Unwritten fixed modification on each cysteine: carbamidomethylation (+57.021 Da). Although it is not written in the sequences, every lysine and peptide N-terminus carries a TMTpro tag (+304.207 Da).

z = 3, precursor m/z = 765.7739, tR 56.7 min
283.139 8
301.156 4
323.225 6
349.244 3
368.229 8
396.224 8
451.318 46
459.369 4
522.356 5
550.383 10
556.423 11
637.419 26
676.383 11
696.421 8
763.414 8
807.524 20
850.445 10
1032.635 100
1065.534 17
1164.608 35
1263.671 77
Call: IEESSSQVVPQGISVK
Conf.: very strong, 99%
Other contenders: none
Modifications: only the fixed ones | Elemental formula: C88[13C]14H173N21[15N]4O33 | Error: +0.9 ppm | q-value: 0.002 | Taxon: Homo sapiens
Labelled peaks:
* 451.32 = y1
* 550.38 = y2
* 637.42 = y3
* 807.52 = y5
* 1032.64 = y7
* 676.38 = b3
* 763.41 = b4
* 850.45 = b5
* 1065.53 = b7
* 1164.61 = b8
* 1263.67 = b9
* 283.14 = internal PQG
* 396.22 = internal PQGI

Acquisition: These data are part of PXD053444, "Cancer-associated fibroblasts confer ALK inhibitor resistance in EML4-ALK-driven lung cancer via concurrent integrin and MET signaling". Taxonomy: Homo sapiens. Urea lysis, reduction/alkylation, Lys-C digestion, TMTpro 16-plex labelling, pooling, high-pH reversed-phase fractionation into 24 concatenated fractions; nanoLC C18 120-min gradient, Q Exactive HF-X, top-20 DDA. Sample conditions: run type: fraction series; extract: whole proteome (no phospho-enrichment); tmt channels: vehicle (DMSO) or ALK inhibitor (AL1), monoculture or coculture with fibroblasts, 4 replicates each; fraction: 13.